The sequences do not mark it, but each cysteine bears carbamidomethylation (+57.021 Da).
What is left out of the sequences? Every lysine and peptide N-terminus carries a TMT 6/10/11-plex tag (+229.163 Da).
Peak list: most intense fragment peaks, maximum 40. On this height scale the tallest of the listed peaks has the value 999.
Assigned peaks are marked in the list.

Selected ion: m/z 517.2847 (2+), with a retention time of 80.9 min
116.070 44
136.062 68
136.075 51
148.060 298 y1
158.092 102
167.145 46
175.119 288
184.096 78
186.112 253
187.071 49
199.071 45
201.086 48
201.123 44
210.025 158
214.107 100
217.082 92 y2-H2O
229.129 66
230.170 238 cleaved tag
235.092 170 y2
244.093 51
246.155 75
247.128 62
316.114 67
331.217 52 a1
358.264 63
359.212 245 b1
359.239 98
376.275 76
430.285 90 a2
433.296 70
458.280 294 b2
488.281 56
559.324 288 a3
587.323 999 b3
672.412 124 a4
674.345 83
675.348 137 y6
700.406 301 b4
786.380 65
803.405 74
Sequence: EVELVSE (prob. 0.99)
Theoretical neutral mass: 1032.5542 Da | Mass error: +0.6 ppm | Explained intensity: 59% | Organism: Homo sapiens | Order taken from the database: none

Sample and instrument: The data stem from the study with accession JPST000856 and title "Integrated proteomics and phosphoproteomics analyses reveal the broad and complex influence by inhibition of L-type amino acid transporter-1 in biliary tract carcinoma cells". organism=Homo sapiens. The sample: strain: KKU-213; material: biliary tract cancer cells; extract: whole proteome. Enzyme used for proteolysis: trypsin. The instrument used was Q Exactive.